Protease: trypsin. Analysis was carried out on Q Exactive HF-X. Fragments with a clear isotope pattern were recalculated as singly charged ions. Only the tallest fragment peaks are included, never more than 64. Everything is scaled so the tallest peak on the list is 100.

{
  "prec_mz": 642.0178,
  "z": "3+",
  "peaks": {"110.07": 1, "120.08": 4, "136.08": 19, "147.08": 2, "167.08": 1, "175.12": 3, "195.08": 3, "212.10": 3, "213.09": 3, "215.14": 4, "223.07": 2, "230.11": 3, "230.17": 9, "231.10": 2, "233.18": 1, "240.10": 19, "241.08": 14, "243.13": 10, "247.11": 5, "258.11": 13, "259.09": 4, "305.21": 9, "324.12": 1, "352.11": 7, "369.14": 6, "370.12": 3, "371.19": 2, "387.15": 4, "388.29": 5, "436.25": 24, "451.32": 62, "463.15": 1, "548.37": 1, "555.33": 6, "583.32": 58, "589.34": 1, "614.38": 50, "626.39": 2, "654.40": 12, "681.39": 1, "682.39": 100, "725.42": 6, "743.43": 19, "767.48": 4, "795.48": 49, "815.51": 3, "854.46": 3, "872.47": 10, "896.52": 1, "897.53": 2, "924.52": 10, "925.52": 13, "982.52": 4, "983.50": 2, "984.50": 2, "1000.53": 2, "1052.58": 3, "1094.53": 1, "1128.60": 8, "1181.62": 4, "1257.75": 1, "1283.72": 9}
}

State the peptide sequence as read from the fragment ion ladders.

Precursor record: m/z 642.0178 | charge 3+ | neutral mass 1923.032 Da.

y ions read from the C-terminal end; the starting point is water plus a proton (19.018):
y1 451.32: +432.30 = K(+304.21)
y2 614.38: +163.06 = Y
y3 743.43: +129.05 = E
y4 872.47: +129.04 = E
y5 1000.53: +128.06 = Q
Interval from the last y ion to the full peptide (MH+): 923.51 = residues left unassigned

Beginning at a proton (1.007), read the b ions from the N-terminus:
b1 436.25: +435.24 = M with the terminal +304.21
b2 583.32: +147.07 = F
b3 682.39: +99.07 = V
b4 795.48: +113.09 = L/I
b5 924.52: +129.04 = E
b6 1052.58: +128.06 = Q
b7 1181.62: +129.04 = E
(MH+ - H2O) less the final b ion: 724.41 = residues left unassigned

The matched peptide reads (+304.21)-MFVLEQEEYK(+304.21) and has a calculated mass of 1923.031 Da. Telling L from I takes more than these masses.

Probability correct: 0.99
Explained peaks: 120.08 immonium F, 136.08 immonium Y, 215.14 internal LE-CO, 230.11 internal EQ-CO, 231.10 internal EE-CO, 240.10 internal EQ-H2O, 241.08 internal EE-H2O, 243.13 internal LE, 258.11 internal EQ, 259.09 internal EE, 305.21 whole tag, 369.14 internal EQE-H2O, 371.19 internal LEQ, 387.15 internal EQE, 436.25 b(1)+, 451.32 y(1)+, 555.33 a(2)+, 583.32 b(2)+, 614.38 y(2)+, 654.40 a(3)+, 682.39 b(3)+, 725.42 y(3)-H2O+, 743.43 y(3)+, 767.48 a(4)+, 795.48 b(4)+, 854.46 y(4)-H2O+, 872.47 y(4)+, 896.52 a(5)+, 924.52 b(5)+, 982.52 y(5)-H2O+, 983.50 y(5)-NH3+, 984.50 y(5)-NH3+ M+1, 1000.53 y(5)+, 1052.58 b(6)+, 1181.62 b(7)+